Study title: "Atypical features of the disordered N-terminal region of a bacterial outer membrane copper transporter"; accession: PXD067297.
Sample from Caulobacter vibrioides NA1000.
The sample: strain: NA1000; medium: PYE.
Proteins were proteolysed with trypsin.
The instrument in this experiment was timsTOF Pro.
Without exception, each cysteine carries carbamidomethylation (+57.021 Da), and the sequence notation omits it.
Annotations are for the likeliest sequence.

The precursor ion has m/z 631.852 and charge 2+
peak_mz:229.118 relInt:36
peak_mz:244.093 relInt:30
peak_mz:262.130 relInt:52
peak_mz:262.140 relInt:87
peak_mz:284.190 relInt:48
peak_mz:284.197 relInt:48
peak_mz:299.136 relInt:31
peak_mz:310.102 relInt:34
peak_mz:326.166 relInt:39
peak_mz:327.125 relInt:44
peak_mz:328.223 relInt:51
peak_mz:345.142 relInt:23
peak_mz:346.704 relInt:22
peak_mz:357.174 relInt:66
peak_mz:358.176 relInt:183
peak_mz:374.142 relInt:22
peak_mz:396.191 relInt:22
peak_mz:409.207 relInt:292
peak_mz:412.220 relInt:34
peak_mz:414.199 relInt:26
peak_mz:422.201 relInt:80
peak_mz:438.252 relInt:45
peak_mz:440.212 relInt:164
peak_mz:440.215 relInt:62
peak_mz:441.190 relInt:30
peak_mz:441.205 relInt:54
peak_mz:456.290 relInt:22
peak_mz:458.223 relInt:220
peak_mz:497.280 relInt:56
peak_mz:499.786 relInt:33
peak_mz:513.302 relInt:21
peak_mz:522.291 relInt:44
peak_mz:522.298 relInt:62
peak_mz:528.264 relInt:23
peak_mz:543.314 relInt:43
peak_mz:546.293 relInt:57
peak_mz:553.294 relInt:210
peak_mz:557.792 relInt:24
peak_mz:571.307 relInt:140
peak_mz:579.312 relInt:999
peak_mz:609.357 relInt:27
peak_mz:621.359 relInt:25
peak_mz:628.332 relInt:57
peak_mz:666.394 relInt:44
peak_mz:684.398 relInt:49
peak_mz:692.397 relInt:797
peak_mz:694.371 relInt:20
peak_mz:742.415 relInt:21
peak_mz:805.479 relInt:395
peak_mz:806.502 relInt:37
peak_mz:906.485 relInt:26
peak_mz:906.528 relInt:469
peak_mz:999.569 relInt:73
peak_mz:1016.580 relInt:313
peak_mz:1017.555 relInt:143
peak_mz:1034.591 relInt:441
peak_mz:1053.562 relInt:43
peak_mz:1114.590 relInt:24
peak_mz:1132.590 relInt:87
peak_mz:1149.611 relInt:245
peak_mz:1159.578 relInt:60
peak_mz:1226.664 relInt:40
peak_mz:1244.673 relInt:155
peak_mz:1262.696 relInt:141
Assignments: 262.140 (y(2)); 409.207 (y(3)); 522.291 (y(4)); 579.312 (y(5)); 692.397 (y(6)); 346.704 (y(6)++); 805.479 (y(7)); 906.528 (y(8)); 1034.591 (y(9)); 1149.611 (y(10)); 229.118 (b(2)); 357.174 (b(3)); 458.223 (b(4)); 571.307 (b(5)); 1016.580 (y(9)-H2O); 1017.555 (y(9)-NH3); 1132.590 (y(10)-NH3); 440.215 (b(4)-H2O); 553.294 (b(5)-H2O); 543.314 (a(5)); 1262.696 (precursor); 244.093 (int(DQ)); 284.197 (int(LIG)); 328.223 (int(TLI)); 345.142 (int(DQT))
Peptide: LDQTLIGIFDK [high]
Chemical formula: C58H95N13O18; Matched intensity: 74%; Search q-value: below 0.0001